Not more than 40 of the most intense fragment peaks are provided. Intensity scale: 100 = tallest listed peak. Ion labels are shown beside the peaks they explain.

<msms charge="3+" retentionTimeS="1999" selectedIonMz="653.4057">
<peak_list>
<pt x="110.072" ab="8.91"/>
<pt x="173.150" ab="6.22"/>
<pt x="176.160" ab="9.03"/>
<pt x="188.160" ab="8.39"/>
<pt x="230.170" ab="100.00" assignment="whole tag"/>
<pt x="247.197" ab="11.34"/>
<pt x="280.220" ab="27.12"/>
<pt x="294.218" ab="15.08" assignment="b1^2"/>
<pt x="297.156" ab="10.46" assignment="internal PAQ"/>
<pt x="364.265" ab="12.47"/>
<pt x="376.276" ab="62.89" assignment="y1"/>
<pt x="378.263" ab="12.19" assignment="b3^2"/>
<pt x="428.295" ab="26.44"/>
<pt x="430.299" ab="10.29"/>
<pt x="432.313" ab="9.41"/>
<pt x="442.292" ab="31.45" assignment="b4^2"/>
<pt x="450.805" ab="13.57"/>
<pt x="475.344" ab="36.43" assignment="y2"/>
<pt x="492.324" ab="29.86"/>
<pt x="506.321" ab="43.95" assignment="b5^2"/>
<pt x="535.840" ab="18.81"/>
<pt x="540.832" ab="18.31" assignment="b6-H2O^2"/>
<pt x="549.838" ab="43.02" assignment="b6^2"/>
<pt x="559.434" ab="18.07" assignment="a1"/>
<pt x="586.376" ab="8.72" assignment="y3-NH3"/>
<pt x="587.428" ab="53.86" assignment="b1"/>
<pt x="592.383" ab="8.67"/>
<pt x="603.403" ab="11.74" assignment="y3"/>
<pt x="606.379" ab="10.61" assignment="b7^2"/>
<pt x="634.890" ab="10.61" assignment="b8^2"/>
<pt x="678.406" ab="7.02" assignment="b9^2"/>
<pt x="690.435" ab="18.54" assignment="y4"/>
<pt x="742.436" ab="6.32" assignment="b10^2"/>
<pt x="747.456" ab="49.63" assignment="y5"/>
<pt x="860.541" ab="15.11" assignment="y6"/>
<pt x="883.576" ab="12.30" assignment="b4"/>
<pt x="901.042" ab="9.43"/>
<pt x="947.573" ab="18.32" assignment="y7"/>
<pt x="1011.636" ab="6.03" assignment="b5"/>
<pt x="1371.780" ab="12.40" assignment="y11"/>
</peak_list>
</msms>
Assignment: [TMT6plex]-K[TMT6plex]PAQQSLGSQVK[TMT6plex]
Conf.: 99%
PTMs: a TMT 6/10/11-plex tag on the N-terminus, a TMT 6/10/11-plex tag on K1 and a TMT 6/10/11-plex tag on K12; Error: +1.2 ppm; Share of listed intensity explained: 75%; Cleavages seen: 10 of 11; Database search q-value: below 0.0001; Source protein: Homeobox protein CDX-2 (CDX2, Q99626); Taxon: Homo sapiens; Observed mass: 1957.195 Da

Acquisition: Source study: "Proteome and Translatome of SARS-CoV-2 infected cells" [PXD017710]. Origin (species): Homo sapiens. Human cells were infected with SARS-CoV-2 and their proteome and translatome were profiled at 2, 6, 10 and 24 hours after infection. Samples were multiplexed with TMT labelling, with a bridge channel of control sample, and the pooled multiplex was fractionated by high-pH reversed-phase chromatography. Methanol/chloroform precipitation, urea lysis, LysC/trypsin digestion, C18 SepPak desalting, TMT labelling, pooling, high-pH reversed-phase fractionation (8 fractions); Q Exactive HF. Conditions of this sample: run type: fraction series; material: cells; fraction: 7. Proteolytic enzyme: trypsin. The spectra come from Q Exactive HF, and fragmentation was by HCD.